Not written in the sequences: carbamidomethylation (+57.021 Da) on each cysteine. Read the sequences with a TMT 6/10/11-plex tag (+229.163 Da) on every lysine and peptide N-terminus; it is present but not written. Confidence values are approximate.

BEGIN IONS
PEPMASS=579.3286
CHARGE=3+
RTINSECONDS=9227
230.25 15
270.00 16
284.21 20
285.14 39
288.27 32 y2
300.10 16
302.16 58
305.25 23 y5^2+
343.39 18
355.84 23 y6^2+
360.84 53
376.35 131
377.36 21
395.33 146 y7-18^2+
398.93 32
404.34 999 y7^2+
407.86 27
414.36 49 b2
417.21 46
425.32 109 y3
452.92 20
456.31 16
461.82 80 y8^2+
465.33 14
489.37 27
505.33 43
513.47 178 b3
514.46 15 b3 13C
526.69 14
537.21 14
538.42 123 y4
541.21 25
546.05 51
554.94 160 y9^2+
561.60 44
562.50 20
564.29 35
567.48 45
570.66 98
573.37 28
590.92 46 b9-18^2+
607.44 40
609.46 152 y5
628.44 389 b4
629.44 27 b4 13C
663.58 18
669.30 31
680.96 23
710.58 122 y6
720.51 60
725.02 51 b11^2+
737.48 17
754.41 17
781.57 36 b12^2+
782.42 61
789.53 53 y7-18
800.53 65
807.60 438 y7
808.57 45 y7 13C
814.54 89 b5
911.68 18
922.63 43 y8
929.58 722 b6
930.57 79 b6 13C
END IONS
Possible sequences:
1. IAVDWDPTALHLR: 99%
PTMs: only the fixed ones
Chemical formula: C77[13C]4H127N20[15N]O21
Calculated monoisotopic mass: 1734.9620 Da
Bonds covered: 11 of 12
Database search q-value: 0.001
Measured neutral mass: 1734.964 Da
Residues the ladder does not order: I1-A2

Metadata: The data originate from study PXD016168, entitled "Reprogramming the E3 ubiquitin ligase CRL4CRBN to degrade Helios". The specimen is from Homo sapiens. Sample conditions: run type: fraction series; strain: Jurkat; material: cells; health: T-cell acute lymphoblastic leukemia cell line; time: 4 hours; tmt channels: vehicle (DMSO) x3, ALV1 1 µM, ALV2 1 µM; fraction: 11. The protease used was trypsin. Fragmentation was carried out by CID, with Orbitrap Fusion Lumos as the instrument. Low-resolution MS/MS; allow 0.5 m/z on fragment masses.